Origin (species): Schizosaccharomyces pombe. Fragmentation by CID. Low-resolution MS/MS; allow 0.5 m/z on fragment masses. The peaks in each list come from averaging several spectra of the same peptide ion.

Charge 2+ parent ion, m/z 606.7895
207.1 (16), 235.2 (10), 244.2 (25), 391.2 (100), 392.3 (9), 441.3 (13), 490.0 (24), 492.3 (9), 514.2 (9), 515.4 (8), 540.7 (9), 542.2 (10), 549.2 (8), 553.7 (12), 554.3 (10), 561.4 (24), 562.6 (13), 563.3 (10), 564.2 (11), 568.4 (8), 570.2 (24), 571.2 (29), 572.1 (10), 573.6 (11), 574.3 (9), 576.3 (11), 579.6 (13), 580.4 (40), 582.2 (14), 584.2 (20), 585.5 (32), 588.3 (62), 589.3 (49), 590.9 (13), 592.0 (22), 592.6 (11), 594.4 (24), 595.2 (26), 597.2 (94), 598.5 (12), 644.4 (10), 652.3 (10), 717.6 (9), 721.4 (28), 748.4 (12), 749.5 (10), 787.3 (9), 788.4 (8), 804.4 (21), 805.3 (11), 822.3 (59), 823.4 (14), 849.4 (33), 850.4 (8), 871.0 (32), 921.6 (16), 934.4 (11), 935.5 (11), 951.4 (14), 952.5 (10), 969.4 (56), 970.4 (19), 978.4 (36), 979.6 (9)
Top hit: SFEQC[Carbamidomethyl]GIFPK
Confidence: almost certain, 99%
Other possibilities: nothing close
PTMs: carbamidomethylation on C5 | Chemical formula: C55H81N13O16S | Protein: CENP-B homolog protein 1 (cbh1, O14423) | Position in protein: 237-246 | Protein's organism: Schizosaccharomyces pombe | Order not shown by the fragments: G6-I7, P9-K10
Matched peaks:
| m/z | ion |
|---|---|
| 207.1 | a2 |
| 235.2 | b2 |
| 244.2 | y2 |
| 391.2 | y3 |
| 392.3 | y3 iso1 |
| 492.3 | b4 |
| 561.4 | y5 |
| 563.3 | y9++ |
| 652.3 | b5 |
| 721.4 | y6 |
| 804.4 | b7-H2O |
| 822.3 | b7 |
| 823.4 | b7 iso1 |
| 849.4 | y7 |
| 850.4 | y7 iso1 |
| 951.4 | b8-H2O |
| 952.5 | b8-H2O iso1 |
| 969.4 | b8 |
| 970.4 | b8 iso1 |
| 978.4 | y8 |
| 979.6 | y8 iso1 |